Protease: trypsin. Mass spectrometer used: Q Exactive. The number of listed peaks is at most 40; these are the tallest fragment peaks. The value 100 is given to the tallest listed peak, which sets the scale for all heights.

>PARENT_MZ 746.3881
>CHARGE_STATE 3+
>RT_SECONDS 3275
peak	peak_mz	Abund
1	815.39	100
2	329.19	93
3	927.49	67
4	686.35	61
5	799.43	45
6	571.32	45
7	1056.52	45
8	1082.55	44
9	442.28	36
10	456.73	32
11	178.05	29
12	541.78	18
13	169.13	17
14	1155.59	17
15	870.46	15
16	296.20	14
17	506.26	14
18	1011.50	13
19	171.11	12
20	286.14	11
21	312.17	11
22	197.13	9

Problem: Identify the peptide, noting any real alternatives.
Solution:
  PVVFDAADPVAVEGALDELPGR, confident, 99%

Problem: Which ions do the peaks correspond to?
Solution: 169.13 [a2]; 171.11 [internal-VA]; 197.13 [b2]; 286.14 [internal-VEG]; 296.20 [b3]; 312.17 [y3-NH3]; 329.19 [y3]; 442.28 [y4]; 571.32 [y5]; 686.35 [y6]; 799.43 [y7]; 815.39 [b8]; 870.46 [y8]; 927.49 [y9]; 1011.50 [b10]; 1056.52 [y10]; 1082.55 [b11]; 1155.59 [y11]